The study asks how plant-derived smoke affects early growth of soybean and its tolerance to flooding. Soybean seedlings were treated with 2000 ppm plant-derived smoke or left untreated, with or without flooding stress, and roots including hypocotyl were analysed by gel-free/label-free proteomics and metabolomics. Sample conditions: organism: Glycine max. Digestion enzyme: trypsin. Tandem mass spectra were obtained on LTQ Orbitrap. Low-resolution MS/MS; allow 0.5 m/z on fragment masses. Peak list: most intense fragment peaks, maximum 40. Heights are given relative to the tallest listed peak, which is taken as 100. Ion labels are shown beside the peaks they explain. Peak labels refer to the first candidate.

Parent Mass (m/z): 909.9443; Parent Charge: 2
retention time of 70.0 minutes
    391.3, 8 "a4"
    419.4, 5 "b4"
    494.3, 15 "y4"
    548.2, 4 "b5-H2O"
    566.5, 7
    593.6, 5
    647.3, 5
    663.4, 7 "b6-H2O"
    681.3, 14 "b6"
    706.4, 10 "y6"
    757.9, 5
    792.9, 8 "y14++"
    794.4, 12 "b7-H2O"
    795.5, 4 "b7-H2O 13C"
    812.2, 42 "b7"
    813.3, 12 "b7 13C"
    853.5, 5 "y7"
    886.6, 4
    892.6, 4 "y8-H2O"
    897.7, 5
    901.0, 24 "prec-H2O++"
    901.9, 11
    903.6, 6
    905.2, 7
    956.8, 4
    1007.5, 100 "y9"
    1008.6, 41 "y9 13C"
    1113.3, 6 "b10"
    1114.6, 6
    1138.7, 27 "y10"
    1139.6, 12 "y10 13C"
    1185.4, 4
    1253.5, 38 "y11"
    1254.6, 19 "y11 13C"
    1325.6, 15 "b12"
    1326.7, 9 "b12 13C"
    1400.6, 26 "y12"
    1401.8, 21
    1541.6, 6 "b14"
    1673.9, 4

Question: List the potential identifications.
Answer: FSALFDMPGFLVSEMK, 99%

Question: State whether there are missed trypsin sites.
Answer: Zero missed sites.

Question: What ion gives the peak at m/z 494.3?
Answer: You are looking at y4 at m/z 494.3, which corresponds to the last 4 residues (SEMK), charge 1+.

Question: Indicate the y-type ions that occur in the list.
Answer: y4, y6, y7, y9, y10, y11, y12 and y14.